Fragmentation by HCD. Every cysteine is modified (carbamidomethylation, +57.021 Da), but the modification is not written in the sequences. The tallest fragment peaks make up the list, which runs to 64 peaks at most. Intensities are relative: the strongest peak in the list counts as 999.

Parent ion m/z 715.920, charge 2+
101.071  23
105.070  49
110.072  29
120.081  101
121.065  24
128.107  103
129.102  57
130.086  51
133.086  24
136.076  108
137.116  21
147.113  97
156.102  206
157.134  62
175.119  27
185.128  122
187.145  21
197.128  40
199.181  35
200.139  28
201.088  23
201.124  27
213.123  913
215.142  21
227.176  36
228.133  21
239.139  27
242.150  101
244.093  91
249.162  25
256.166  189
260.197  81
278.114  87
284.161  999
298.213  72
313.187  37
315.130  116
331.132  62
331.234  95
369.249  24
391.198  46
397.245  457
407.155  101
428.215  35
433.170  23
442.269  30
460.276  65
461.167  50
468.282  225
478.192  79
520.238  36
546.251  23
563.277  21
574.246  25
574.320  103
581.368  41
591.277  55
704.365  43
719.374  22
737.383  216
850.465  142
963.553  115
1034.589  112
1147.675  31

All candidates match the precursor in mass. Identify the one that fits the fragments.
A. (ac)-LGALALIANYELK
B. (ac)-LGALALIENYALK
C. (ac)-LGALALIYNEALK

(ac)-LGALALIYNEALK, choice C. The number of matched b and y ions is 13 for A, 14 for B and 16 for C.

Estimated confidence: firm, 99%
Peaks accounted for: 284.161: b3 | 213.123: b2 | 397.245: b4 | 468.282: b5 | 737.383: y6 | 156.102: b1 | 256.166: a3 | 850.465: y7 | 185.128: a2 | 315.130: internal-NEA | 963.553: y8 | 1034.589: y9 | 136.076: immonium Y | 574.320: y5 | 128.107: a1 | 407.155: internal-YNE | 242.150: internal-GAL | 147.113: y1 | 331.234: y3 | 244.093: internal-NE | 278.114: internal-YN | 260.197: y2 | 478.192: internal-YNEA | 298.213: internal-LAL | 460.276: y4 | 129.102: y1-18 | 130.086: y1-17 | 391.198: internal-IYN | 581.368: b6 | 313.187: internal-GALA | 227.176: internal-LI | 520.238: internal-IYNE | 428.215: internal-NEAL | 199.181: internal-LI-28 | 1147.675: y10 | 442.269: y4-18 | 369.249: a4 | 201.088: internal-EA | 719.374: y6-18